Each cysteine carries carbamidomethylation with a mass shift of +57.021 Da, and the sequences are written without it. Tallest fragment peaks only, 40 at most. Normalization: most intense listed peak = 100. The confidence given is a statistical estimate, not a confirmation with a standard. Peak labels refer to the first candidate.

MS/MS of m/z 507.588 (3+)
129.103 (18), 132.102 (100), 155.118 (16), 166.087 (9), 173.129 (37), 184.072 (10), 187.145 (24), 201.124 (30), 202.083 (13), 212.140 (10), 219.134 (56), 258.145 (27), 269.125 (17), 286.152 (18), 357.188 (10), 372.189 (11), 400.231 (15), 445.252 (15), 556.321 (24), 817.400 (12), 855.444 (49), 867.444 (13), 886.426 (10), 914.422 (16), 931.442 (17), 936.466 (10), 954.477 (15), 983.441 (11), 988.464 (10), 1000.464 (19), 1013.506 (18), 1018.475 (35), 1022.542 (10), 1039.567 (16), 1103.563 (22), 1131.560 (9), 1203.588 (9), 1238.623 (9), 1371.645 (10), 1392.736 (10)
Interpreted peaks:
mz,ion
132.102,y(1)
184.072,internal NS-H2O
201.124,y(2)-H2O
202.083,internal NS
219.134,y(2)
258.145,y(3)-H2O
269.125,b(2)-NH3
286.152,b(2)
357.188,b(3)
372.189,y(5)-H2O
556.321,b(5)
817.400,b(7)
867.444,b(8)-CH4SO
914.422,b(8)-NH3
931.442,b(8)
954.477,b(9)-CH4SO
1000.464,b(9)-H2O
1018.475,b(9)
1103.563,a(10)
1131.560,b(10)
1238.623,b(13)-CH4SO
1371.645,b(14)-H2O
Putative IDs:
#1 ERAAKM[+15.9949]NNSLGGGSL	0.99
Formula: C60H105N21O23S | Calculated monoisotopic mass: 1519.7413 Da | Explained intensity: 63% | Taxon: Caenorhabditis elegans | Neutral mass: 1519.742 Da

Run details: Sample source (organism): Caenorhabditis elegans. Recorded for this sample: strain: syp-4::ha(ie29); gfp::cosa-1(meIs8); genotype: HA-tagged SYP-4, GFP-tagged COSA-1; material: meiotic nuclei from germline; time: young adult (48 hours after L1); medium: peptone-enriched nematode growth medium with E. coli OP50; treatment: bait: anti-HA antibody (SYP-4::HA); extract: anti-HA immunoprecipitation, in-gel digestion. The enzyme used for digestion was chymotrypsin.